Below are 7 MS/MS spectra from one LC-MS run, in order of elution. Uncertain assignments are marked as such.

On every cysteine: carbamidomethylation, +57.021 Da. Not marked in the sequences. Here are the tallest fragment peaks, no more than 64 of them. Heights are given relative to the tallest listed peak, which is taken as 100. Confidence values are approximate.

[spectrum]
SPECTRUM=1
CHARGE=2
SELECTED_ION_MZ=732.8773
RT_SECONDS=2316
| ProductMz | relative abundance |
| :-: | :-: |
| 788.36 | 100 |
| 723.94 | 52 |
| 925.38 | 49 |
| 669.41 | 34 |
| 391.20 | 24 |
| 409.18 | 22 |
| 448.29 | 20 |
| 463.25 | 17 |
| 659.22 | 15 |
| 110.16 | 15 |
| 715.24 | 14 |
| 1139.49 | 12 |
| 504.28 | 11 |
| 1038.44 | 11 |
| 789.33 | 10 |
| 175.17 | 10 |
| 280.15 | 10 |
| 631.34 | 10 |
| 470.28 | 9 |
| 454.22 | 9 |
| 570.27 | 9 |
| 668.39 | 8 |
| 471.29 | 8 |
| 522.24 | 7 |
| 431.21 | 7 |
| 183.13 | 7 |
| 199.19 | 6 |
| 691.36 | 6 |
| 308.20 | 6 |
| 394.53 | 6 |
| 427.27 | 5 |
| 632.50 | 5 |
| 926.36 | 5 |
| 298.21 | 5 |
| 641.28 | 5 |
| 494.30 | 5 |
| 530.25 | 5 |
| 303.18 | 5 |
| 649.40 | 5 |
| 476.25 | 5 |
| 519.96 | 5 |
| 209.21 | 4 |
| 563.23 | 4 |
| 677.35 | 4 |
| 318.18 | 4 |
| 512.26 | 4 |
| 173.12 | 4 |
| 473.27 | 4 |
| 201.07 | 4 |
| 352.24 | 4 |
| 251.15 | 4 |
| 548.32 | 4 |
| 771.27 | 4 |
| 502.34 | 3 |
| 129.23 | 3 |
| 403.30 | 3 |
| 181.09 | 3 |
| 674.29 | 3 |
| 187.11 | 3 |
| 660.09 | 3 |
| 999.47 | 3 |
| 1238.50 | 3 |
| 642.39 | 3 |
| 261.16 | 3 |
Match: EPVTIHPQDATTR - 99%
Mods: none | Neutral mass: 1463.740 Da | Order taken from the database: A10-T12
Interpreted peaks: immonium H = 110.16; y1 = 175.17; a2 = 199.19; b2-18 = 209.21; a3 = 298.21; b3-18 = 308.20; b4-18 = 409.18; b4 = 427.27; y4-17 = 431.21; y4 = 448.29; y8-18(2+) = 454.22; y8(2+) = 463.25; a5 = 512.26; y9(2+) = 519.96; b5-18 = 522.24; y5 = 563.23; y10(2+) = 570.27; a6 = 649.40; b6-18 = 659.22; b6-18 isotope = 660.09; y12(2+) = 668.39; y6-17 = 674.29; b6 = 677.35; y6 = 691.36; prec-18(2+) = 723.94; y7-17 = 771.27; y7 = 788.36; y7 isotope = 789.33; y8 = 925.38; y8 isotope = 926.36; b9-18 = 999.47; y9 = 1038.44; y10 = 1139.49; y11 = 1238.50

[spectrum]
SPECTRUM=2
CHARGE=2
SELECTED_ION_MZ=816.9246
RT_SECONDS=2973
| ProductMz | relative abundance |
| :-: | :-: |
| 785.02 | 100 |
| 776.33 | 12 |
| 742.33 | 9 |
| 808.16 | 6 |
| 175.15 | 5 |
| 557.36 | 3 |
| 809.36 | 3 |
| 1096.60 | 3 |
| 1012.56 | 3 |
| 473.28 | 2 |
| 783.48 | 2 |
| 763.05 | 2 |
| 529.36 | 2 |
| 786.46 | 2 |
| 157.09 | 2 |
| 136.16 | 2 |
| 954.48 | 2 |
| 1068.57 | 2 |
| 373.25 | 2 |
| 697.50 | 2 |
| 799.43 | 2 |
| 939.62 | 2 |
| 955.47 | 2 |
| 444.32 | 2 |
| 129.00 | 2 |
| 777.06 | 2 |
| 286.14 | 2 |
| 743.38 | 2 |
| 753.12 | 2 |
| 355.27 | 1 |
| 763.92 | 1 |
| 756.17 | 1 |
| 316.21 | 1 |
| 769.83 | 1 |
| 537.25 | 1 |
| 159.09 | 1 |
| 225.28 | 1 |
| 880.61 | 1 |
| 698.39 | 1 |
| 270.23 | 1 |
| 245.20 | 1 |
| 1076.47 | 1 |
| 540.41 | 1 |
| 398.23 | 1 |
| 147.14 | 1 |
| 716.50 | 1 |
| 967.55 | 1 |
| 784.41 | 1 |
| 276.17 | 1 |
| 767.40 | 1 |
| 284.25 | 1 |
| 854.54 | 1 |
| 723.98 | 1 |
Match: RISTVPEAIEM(ox)QSR - 90%
Mods: oxidation on M11 | Neutral mass: 1631.835 Da | Order taken from the database: R1-V5, P6-E7, A8-E10, M11-S13
Interpreted peaks: y1-18 = 157.09; y1 = 175.15; a5 = 529.36; b5 = 557.36; b7 = 783.48; b7 isotope = 784.41; prec-18(2+) = 808.16; b10 = 1096.60

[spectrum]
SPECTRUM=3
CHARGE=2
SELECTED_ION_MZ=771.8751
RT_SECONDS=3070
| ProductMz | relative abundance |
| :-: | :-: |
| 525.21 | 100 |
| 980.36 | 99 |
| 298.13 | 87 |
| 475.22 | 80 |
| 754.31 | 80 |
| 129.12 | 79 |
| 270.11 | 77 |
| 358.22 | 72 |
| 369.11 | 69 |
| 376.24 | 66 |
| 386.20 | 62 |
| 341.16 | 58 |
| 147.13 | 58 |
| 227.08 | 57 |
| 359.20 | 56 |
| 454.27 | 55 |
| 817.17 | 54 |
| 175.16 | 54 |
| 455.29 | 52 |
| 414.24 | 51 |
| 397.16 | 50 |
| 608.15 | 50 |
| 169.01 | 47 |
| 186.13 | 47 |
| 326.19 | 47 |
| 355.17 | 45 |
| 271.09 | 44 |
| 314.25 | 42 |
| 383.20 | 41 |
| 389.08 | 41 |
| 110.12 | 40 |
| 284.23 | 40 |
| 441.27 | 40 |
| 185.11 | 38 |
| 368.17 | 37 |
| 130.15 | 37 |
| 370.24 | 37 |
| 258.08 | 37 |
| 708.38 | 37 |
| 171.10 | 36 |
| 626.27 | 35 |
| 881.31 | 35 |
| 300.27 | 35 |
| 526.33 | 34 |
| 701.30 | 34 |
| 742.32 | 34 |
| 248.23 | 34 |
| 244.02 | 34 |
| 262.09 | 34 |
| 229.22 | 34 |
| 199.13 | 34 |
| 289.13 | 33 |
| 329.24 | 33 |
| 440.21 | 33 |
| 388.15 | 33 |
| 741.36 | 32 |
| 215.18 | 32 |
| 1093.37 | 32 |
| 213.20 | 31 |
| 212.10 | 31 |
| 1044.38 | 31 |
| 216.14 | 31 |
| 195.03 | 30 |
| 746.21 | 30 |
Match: LGSQIYAMAGM(ox)QTR - 80%; or LGSQIYAM(ox)AGMQTR - 10%
The doubt is over which residue is modified.
Neutral mass: 1541.736 Da
Interpreted peaks for the leading candidate: b2 = 171.10; y1 = 175.16; b3 = 258.08; b4-18 = 368.17; b4 = 386.20; y8(2+) = 441.27; y5 = 608.15; y8 = 881.31; y9 = 1044.38

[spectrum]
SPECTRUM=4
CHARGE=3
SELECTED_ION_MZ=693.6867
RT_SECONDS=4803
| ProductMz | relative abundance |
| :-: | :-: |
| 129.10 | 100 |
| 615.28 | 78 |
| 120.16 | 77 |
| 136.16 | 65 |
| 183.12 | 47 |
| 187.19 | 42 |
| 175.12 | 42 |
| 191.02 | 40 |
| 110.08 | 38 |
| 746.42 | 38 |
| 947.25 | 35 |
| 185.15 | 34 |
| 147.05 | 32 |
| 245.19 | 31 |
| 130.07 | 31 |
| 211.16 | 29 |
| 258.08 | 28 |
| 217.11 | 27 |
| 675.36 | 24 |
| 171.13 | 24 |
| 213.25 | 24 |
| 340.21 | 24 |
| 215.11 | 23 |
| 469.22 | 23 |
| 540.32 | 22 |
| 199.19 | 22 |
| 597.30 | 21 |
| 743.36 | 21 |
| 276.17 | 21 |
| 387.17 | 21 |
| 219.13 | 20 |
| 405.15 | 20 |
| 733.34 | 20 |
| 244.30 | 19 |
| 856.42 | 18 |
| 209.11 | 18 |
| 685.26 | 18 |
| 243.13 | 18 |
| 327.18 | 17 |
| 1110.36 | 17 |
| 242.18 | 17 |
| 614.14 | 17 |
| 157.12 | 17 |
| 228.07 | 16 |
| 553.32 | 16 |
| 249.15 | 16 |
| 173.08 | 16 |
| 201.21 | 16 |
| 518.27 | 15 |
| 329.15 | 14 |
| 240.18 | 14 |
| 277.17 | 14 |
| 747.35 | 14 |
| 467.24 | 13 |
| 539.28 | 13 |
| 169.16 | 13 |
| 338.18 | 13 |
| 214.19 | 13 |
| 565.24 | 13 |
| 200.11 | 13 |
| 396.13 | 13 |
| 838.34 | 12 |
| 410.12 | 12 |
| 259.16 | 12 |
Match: AFEEHAFDYLLKPIEEK - 99%
Mods: none | Neutral mass: 2078.038 Da | Order taken from the database: A1-F2, E3-H5, F7-D8
Interpreted peaks: immonium H = 110.08; immonium F = 120.16; y1-18 = 129.10; immonium Y = 136.16; y1 = 147.05; a2 = 191.02; b2 = 219.13; y2-18 = 258.08; y2 = 276.17; y3-18 = 387.17; y3 = 405.15; y4 = 518.27; y5-18 = 597.30; b5 = 614.14; y5 = 615.28; b6 = 685.26; y12(2+) or b12(2+) = 733.34; y6 = 743.36; b14(2+) or y7-18 = 838.34; y7 = 856.42; b8 = 947.25; b9 = 1110.36

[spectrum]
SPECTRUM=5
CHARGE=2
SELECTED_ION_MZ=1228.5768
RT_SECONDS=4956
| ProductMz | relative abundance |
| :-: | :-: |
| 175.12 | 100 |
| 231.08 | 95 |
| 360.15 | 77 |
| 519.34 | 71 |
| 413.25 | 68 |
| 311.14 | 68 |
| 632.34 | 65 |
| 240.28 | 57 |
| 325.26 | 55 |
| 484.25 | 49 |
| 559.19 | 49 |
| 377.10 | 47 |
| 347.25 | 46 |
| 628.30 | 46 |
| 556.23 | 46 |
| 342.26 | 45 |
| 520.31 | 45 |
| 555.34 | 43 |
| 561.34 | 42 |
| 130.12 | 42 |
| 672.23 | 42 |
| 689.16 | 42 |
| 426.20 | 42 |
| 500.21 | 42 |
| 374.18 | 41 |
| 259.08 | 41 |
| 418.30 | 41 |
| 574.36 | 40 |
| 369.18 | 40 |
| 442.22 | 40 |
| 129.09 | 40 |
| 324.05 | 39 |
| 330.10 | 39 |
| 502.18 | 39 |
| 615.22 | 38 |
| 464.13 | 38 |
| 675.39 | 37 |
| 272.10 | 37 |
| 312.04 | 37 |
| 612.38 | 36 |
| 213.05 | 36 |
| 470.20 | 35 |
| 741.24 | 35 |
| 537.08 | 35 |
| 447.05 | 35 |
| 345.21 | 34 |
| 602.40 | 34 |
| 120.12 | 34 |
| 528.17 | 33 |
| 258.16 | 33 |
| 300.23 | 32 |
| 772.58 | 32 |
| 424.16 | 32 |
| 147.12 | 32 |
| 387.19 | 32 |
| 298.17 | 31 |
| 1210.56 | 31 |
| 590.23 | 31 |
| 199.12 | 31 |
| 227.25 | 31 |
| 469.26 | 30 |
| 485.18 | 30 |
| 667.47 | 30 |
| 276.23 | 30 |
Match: TEEQASSVEETAASM(ox)EQITATVK - 90%
Mods: oxidation on M15 | Neutral mass: 2455.139 Da | Order taken from the database: T1-E2, Q4-A5, S6-Q17, T21-V22
Interpreted peaks: y1-18 = 129.09; y1 = 147.12; b2-18 = 213.05; b2 = 231.08; y3 = 347.25; b3 = 360.15; y4 = 418.30; b4-18 = 470.20; y5 = 519.34; b5 = 559.19; b6-18 = 628.30; y6 = 632.34

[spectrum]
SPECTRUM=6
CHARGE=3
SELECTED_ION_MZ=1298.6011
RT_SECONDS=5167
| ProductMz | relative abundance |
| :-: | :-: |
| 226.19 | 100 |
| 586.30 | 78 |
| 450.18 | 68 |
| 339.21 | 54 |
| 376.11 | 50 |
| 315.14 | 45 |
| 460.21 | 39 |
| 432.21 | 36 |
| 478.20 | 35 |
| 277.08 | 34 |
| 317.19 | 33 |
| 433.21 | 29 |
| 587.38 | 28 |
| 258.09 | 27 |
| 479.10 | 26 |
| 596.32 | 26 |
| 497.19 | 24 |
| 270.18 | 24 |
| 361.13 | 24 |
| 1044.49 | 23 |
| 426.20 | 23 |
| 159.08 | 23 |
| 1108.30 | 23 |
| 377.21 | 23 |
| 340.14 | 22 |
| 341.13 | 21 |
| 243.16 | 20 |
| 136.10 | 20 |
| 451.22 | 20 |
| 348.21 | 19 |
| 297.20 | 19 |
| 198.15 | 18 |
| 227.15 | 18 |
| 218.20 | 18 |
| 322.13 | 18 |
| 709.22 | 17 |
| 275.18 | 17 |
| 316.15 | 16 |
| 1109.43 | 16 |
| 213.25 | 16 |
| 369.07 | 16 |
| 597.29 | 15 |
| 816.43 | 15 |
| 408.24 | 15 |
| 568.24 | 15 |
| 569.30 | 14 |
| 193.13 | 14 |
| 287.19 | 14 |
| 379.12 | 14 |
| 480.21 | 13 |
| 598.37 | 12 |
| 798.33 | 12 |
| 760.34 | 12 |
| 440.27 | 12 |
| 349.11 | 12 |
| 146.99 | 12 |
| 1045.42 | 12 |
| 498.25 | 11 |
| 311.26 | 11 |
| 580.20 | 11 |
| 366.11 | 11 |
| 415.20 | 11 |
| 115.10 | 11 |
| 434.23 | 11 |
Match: TGVGYPQLSAVIECADAAHGLGGM(ox)IVSDGGCTM(ox)PGDVAK - 90%
Mods: oxidation on M24 and oxidation on M33 | Neutral mass: 3892.781 Da | Order taken from the database: T1-G2, P6-L8, S9-M33, P34-G35
Interpreted peaks: immonium Y = 136.10; y1 = 146.99; b2 = 159.08; y2 = 218.20; b3 = 258.09; a4 = 287.19; b4-18 = 297.20; b4 = 315.14; y3 = 317.19; y4-17 = 415.20; y4 = 432.21; a5 = 450.18; b5-18 = 460.21; b5 = 478.20; y6-18 = 568.24; y6 = 586.30; y6 isotope = 587.38; b8 = 816.43

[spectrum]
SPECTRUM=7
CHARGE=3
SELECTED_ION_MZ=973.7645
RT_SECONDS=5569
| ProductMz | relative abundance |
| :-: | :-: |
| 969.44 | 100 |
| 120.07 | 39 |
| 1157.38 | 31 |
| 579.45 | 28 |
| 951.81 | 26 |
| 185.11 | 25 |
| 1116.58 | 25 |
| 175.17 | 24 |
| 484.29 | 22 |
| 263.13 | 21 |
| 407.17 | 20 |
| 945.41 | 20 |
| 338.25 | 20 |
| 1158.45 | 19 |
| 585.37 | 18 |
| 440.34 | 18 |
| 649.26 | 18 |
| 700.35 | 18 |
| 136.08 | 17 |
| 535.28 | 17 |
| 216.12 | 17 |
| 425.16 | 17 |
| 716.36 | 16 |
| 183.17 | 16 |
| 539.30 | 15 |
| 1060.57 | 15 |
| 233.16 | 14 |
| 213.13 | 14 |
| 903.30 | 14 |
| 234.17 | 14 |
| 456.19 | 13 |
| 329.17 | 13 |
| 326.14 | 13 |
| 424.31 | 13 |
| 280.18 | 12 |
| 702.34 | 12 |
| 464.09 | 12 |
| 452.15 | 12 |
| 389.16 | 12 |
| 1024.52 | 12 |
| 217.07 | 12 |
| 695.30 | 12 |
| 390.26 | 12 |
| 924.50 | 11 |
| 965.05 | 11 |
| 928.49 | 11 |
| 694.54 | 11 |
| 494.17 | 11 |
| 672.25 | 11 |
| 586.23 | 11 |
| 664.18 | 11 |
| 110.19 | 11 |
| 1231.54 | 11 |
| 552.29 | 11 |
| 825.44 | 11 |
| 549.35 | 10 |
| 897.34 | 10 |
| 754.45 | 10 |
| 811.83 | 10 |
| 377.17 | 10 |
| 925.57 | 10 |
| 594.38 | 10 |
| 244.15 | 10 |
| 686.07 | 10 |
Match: M(ox)DNSPWRPDICFLNPDQDYSAFSK - 99%
Mods: oxidation on M1 | Neutral mass: 2918.272 Da | Order taken from the database: M1-D2, P5-N14, Q17-D18, A21-K24
Interpreted peaks: immonium F = 120.07; immonium Y = 136.08; y2-18 = 216.12; b2 = 263.13; b3 = 377.17; y4 = 452.15; b4 = 464.09; y5 = 539.30; y10(2+) = 579.45; y6 = 702.34; b7 or y15(2+) = 903.30; y8-17 = 928.49; y8 = 945.41; y9 = 1060.57; y10 = 1157.38; y10 isotope = 1158.45

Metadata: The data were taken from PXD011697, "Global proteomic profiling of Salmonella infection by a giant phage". The sample was prepared from Salmonella phage SPN3US. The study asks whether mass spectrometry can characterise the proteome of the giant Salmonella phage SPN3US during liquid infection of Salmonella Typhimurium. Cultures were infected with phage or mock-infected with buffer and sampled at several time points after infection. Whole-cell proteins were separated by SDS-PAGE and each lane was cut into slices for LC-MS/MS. Sample details: material: cells; medium: M9CA medium with glucose. The peptides come from proteins digested with trypsin. Spectra were acquired on Orbitrap Fusion Lumos. Fragment tolerance: 0.5 m/z.